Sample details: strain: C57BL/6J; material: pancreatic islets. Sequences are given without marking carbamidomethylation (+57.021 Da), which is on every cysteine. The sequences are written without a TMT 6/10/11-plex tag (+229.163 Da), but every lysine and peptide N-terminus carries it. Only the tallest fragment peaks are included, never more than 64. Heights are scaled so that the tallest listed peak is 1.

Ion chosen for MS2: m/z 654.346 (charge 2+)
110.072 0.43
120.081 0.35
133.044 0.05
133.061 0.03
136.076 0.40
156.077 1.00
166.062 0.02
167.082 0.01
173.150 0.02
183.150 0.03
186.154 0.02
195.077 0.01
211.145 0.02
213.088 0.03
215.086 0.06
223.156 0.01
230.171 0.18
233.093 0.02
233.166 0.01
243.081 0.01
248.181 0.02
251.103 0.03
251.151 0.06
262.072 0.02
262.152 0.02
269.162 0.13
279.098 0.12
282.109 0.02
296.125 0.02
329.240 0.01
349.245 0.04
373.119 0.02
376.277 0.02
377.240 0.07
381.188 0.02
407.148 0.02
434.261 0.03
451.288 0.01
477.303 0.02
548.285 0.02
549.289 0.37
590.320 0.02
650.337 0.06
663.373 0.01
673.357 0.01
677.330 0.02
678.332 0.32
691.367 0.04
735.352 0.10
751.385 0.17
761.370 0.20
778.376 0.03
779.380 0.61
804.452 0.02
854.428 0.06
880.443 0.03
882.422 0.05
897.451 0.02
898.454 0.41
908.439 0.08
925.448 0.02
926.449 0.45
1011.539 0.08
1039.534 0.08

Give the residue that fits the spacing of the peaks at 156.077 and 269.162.
Here the gap is 113.085, a match for leucine or isoleucine (L/I) with its residue mass of 113.084.

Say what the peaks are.
y(1) +H at 156.077; y(2) +L at 269.162; b(1) +F at 377.240; b(6) at 1039.534; y(2)-H2O at 251.151; a(1) at 349.245; a(6) at 1011.539; H immonium at 110.072; F immonium at 120.081; C(cam) immonium at 133.044; cleaved tag at 230.171

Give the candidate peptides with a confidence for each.
FLCQNFLH
Probability correct: 98%

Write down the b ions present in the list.
b1 and b6.